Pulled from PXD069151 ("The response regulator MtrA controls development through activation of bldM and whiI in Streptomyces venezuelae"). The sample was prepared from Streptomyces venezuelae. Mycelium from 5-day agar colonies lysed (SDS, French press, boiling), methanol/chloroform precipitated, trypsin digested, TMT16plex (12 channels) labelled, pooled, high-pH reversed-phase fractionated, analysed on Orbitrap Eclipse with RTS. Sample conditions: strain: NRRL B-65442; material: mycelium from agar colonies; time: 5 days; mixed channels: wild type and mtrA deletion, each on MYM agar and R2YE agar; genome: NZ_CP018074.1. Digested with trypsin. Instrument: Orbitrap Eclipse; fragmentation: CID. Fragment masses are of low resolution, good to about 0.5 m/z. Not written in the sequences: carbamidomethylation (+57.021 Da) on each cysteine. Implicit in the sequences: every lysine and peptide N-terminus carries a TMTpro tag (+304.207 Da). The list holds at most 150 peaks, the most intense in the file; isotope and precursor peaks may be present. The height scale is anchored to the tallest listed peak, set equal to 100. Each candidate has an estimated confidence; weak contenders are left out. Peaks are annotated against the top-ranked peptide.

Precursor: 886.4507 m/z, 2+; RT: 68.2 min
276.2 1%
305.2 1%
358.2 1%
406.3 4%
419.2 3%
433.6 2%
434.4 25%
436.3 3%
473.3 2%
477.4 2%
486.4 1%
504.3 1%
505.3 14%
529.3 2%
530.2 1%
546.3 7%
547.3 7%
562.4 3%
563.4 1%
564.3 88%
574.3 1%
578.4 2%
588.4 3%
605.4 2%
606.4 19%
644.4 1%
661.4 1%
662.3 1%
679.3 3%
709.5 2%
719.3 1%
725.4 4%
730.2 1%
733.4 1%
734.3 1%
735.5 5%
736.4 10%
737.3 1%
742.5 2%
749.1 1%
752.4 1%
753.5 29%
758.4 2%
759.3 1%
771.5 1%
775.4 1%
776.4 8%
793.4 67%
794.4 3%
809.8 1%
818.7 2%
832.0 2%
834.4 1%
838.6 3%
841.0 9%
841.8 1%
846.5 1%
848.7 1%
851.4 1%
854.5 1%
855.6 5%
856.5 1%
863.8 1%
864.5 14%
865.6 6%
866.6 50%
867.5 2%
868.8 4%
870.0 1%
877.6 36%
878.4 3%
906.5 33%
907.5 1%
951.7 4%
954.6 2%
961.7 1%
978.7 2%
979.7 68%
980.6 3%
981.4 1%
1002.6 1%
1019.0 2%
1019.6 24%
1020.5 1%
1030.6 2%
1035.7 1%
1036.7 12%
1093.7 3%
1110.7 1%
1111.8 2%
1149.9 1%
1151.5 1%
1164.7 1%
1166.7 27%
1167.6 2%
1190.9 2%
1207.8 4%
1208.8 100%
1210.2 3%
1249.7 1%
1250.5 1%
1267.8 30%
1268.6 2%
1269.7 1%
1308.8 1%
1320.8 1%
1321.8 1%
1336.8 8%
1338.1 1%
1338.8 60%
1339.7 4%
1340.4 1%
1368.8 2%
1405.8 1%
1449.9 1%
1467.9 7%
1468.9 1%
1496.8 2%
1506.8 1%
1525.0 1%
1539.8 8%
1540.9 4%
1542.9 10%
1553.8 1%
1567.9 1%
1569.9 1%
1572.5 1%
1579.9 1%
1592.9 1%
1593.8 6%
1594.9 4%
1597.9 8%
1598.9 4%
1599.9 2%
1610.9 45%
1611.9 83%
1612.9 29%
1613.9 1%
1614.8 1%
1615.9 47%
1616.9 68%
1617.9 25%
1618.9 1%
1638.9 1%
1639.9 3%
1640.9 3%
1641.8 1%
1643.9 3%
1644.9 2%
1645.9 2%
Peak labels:
436.3 → y3 +CTR
564.3 → y4 +Q
679.3 → y5 +D
736.4 → y6 +G
793.4 → y7 +G
906.5 → y8 +I
1019.6 → y9 +L
1166.7 → y10 +F
1267.8 → y11 +T
1338.8 → y12 +A
434.4 → b1 +E
505.3 → b2 +A
606.4 → b3 +T
753.5 → b4 +F
866.6 → b5 +L
979.7 → b6 +I
1036.7 → b7 +G
1093.7 → b8 +G
1208.8 → b9 +D
1336.8 → b10 +Q
1496.8 → b11 +C
1597.9 → b12 +T
419.2 → y3-17
546.3 → y4-18
776.4 → y7-17
588.4 → b3-18
735.5 → b4-18
406.3 → a1
477.4 → a2
725.4 → a4
838.6 → a5
951.7 → a6
877.6 → precursor-18(2+)
737.3 → y6 M+1
794.4 → y7 M+1
867.5 → b5 M+1
907.5 → y8 M+1
980.6 → b6 M+1
1020.5 → y9 M+1
1167.6 → y10 M+1
1268.6 → y11 M+1
1339.7 → y12 M+1
1598.9 → b12 M+1
Candidate: EATFLIGGDQCTR 99%
Chemical formula: C69[13C]7H123N19[15N]2O25S | Share of listed intensity explained: 61% | Cleavages seen: 12 of 12 | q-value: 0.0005 | Protein: Lipoyl synthase (lipA, A0A5P2AWP0) | Location: 72-84 | Residues the ladder does not order: none